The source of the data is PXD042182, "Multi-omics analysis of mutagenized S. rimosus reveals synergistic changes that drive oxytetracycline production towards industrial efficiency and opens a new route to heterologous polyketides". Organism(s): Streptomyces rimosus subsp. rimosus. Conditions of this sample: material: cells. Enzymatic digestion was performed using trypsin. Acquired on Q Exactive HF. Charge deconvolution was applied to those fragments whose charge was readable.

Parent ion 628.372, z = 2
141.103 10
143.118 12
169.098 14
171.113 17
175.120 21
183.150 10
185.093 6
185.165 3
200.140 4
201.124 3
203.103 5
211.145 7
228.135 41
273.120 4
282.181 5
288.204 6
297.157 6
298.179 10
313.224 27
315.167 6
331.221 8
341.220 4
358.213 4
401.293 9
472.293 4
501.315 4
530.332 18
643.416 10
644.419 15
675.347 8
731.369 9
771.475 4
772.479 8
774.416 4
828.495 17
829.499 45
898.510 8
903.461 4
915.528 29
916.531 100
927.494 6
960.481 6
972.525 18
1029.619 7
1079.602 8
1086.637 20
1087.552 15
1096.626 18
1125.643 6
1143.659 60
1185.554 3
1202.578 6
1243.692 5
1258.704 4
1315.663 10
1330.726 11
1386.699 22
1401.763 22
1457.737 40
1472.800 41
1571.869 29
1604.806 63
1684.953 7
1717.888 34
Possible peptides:
* IGGLSGQIELIR - near certain
Calculated mass: 1254.7296 Da
Matched intensity: 24%
Protein: AAA ATPase forming ring-shaped complexes (arc, A0ABY3ZAC1)
Precursor neutral mass: 1254.729 Da
Fragment annotation: a2 = 143.118; b2 = 171.113; y1 = 175.120; a3 = 200.140; b3 = 228.135; int SGQ = 273.120; y2 = 288.204; a4 = 313.224; int GGLS = 315.167; b4 = 341.220; y3 = 401.293; y4 = 530.332; y5 = 643.416; y6 = 771.475; y7 = 828.495; y8-NH3 = 898.510; y8 = 915.528